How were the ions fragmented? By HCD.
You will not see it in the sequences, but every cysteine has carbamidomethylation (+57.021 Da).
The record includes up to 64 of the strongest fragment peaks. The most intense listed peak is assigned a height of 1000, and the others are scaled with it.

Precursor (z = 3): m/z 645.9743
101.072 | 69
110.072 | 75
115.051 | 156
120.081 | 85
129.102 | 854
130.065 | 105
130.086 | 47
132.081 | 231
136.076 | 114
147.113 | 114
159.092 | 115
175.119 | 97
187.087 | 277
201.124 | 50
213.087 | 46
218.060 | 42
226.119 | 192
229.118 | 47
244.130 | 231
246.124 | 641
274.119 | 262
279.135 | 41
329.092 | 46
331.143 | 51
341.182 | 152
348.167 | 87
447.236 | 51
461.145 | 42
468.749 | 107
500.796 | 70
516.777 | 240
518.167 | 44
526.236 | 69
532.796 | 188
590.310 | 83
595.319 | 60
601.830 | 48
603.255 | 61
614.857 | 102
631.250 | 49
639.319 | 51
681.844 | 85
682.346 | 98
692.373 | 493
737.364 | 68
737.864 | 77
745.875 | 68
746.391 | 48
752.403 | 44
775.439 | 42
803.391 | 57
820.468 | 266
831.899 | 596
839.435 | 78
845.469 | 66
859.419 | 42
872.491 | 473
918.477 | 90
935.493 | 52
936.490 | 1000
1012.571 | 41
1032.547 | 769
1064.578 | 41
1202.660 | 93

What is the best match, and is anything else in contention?
SWGDQCGLPDKPGVYTR (99%)

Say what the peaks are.
101.07 imm. Q; 136.08 imm. Y; 159.09 imm. W; 175.12 y1; 213.09 int. PD; 218.06 int. CG; 244.13 int. DK; 246.12 a2; 274.12 b2; 331.14 b3; 341.18 int. PDK; 461.15 int. GDQC; 516.78 y9(2+); 595.32 y5; 601.83 y11(2+); 681.84 y12(2+); 682.35 y12(2+) isotope; 692.37 y6; 737.36 y13-NH3(2+); 737.86 y13-NH3(2+) isotope; 745.88 y13(2+); 803.39 y14(2+); 820.47 y7; 831.90 y15(2+); 935.49 y8; 1032.55 y9; 1202.66 y11

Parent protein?
Transmembrane protease serine 11D (TMPRSS11D, O60235), residues 388 to 404.

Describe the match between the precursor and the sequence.
The mass error is +3.4 ppm, as the calculated m/z is 645.9721.